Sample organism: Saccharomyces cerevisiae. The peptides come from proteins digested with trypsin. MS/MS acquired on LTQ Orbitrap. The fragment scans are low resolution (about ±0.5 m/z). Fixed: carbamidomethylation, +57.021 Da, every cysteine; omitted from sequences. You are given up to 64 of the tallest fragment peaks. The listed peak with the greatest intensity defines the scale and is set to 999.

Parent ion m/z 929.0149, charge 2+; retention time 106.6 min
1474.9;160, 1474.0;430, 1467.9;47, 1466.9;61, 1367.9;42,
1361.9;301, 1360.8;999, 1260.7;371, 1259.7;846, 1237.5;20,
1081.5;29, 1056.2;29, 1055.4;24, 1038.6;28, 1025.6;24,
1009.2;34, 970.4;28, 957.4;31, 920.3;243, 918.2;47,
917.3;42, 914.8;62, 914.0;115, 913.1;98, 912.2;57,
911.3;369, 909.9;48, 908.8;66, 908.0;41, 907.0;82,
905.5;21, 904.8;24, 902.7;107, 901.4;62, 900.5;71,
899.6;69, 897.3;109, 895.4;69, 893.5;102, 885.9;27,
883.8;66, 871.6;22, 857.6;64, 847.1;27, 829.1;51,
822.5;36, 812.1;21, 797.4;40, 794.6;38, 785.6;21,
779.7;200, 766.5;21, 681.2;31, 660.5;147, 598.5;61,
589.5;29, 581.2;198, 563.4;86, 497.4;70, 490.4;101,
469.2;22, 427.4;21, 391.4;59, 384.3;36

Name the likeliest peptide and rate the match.
1. NVGIITPNQFIAVVSER (confident, 99%)

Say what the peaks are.
384.3	b4
391.4	y3
490.4	y4
497.4	b5
589.5	y5
598.5	b6
660.5	y6
822.5	y15 2+
902.7	y8-H2O
920.3	precursor-H2O 2+
1259.7	y11
1260.7	y11 isotope
1360.8	y12
1361.9	y12 isotope
1367.9	b13
1466.9	b14
1467.9	b14 isotope
1474.0	y13
1474.9	y13 isotope

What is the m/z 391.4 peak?
The peak at m/z 391.4 belongs to y3, i.e. the last 3 residues (SER), charge 1+.

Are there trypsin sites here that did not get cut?
No missed sites.

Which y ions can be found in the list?
y3, y4, y5, y6, y11, y12, y13 and y15.

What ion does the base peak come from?
It is y12 at m/z 1360.8: the last 12 residues (TPNQFIAVVSER), charge 1+.